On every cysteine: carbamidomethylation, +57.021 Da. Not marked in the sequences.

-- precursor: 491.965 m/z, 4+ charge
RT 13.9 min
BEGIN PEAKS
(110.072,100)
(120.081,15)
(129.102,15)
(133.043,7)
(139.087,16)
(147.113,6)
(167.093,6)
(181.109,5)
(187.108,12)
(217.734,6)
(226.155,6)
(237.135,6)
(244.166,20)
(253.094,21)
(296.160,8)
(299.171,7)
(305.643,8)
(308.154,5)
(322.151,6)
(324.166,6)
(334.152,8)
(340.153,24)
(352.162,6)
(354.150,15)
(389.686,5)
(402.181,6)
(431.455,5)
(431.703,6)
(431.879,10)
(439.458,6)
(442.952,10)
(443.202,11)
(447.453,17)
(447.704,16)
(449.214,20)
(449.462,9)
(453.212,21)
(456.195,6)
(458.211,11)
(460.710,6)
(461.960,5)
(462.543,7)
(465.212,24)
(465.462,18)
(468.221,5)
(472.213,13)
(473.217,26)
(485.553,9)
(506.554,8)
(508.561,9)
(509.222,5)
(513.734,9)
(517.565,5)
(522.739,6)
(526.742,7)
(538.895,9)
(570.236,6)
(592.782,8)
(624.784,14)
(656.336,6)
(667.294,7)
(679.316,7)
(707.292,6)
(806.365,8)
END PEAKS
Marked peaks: 147.113 (y_1) | 244.166 (y_2) | 253.094 (b_2) | 352.162 (b_3) | 570.236 (b_5) | 707.292 (b_6) | 354.150 (b_6^2) | 806.365 (b_7) | 472.213 (b_8^2) | 522.739 (b_9^2) | 624.784 (b_11^2) | 129.102 (y_1-18) | 226.155 (y_2-18) | 334.152 (b_3-18) | 513.734 (b_9-18^2) | 324.166 (a_3) | 443.202 (int(HTFG)) | 110.072 (imm. H) | 120.081 (imm. F) | 133.043 (imm. C(cam))
Ranking:
  HDVM[Oxidation]AHVHTFGH[Oxidation]CCPK 70%
Precursor neutral mass: 1963.831 Da

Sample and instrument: Material from Homo sapiens was analysed. Digestion was done with trypsin. Spectra were recorded on Q Exactive using HCD fragmentation.